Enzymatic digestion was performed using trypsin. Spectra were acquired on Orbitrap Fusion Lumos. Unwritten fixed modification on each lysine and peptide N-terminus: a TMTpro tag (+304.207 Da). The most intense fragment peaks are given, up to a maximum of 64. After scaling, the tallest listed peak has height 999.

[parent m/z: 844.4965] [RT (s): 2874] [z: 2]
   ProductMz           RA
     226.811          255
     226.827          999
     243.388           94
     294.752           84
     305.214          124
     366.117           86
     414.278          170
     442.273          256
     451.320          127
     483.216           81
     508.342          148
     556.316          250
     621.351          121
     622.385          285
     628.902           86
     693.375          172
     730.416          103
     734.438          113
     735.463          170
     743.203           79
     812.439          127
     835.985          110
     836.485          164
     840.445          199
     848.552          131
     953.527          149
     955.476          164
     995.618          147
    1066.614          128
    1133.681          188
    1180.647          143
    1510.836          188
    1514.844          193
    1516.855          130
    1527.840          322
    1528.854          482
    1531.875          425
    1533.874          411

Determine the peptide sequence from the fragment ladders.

The precursor ion at m/z 844.4965 carries charge 2+, so its neutral mass is 1686.978 Da.

Start at 19.018 (water plus a proton) and follow the y series from the C-terminus:
y1 451.320: +432.302 = K(+304.21)
y2 508.342: +57.022 = G
y3 622.385: +114.043 = N
y4 735.463: +113.078 = L/I
y5 848.552: +113.089 = L/I
y6 995.618: +147.066 = F
Step from the last y ion to MH+: 692.37 = a gap, left open

b series, read from the N-terminus, beginning at a proton (1.007):
b1 442.273: +441.266 = H with the terminal +304.21
b2 556.316: +114.043 = N
b3 693.375: +137.059 = H
b4 840.445: +147.070 = F
b5 953.527: +113.082 = L/I
b6 1066.614: +113.087 = L/I
b7 1180.647: +114.033 = N
Mass difference, last b ion to MH+ minus H2O: 489.33 = a mass that would fit G + K(+304.21)

HNHFLLNGK, calculated mass 1686.982 Da, is the peptide that was matched. Telling L from I takes more than these masses.

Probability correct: 99%
Identified fragments:
305.214 intact tag
414.278 a1
442.273 b1
451.320 y1
508.342 y2
556.316 b2
622.385 y3
693.375 b3
735.463 y4
835.985 p-NH3²⁺
836.485 p-NH3²⁺ iso1
840.445 b4
848.552 y5
953.527 b5
995.618 y6
1066.614 b6
1180.647 b7